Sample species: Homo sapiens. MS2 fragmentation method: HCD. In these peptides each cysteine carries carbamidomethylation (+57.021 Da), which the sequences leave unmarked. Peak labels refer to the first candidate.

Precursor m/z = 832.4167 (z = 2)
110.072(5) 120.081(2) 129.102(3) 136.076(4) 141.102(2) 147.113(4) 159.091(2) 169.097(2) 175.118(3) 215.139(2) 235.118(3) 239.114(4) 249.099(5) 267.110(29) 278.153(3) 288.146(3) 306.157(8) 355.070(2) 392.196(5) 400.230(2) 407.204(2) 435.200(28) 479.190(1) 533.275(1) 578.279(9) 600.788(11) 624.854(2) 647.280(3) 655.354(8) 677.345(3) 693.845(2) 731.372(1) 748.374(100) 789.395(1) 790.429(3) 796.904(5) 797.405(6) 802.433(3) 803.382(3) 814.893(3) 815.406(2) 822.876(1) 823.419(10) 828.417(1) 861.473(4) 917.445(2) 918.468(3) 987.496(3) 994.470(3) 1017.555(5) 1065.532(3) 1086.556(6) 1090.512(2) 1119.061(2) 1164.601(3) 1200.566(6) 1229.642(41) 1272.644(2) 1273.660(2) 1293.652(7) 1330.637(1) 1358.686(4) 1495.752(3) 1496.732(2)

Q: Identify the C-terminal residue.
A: The residue is lysine (K).

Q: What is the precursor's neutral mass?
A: Subtract 1.00728 from the m/z and multiply the result by 2: 1662.819 Da.

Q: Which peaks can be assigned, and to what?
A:
y1: 147.11
y2: 278.15
y3: 392.20
y4: 578.28
y5: 677.35
y6: 790.43
y7: 861.47
y9: 1017.56
y11: 1229.64
y12: 1358.69
y13: 1495.75
y13++: 748.37
y14++: 796.90
b2: 169.10
b3: 306.16
b4: 435.20
b6: 647.28
b8: 803.38
b10: 987.50
b11: 1086.56
b12: 1272.64
b13++: 693.85
y1-H2O: 129.10
b3-H2O: 288.15
a2: 141.10
a4: 407.20
p-H2O++: 823.42
internal-PH: 235.12
internal-HE-CO: 239.11
internal-HE-H2O: 249.10
internal-HE: 267.11
internal-HEPD: 479.19
H immonium: 110.07
W immonium: 159.09
y14++ iso1: 797.41

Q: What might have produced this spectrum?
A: APHEPDGVALVWNMK (0.99)

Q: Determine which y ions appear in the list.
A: y1, y2, y3, y4, y5, y6, y7, y9, y11, y12, y13 and y14.

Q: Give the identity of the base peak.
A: At m/z 748.374 the ion is y13++, which denotes the last 13 residues (HEPDGVALVWNMK), charge 2+.

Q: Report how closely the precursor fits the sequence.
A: The calculated m/z comes out at 832.4167, for an error of 0.0 ppm.

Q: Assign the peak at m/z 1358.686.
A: At m/z 1358.686 the ion is y12, which denotes the last 12 residues (EPDGVALVWNMK), charge 1+.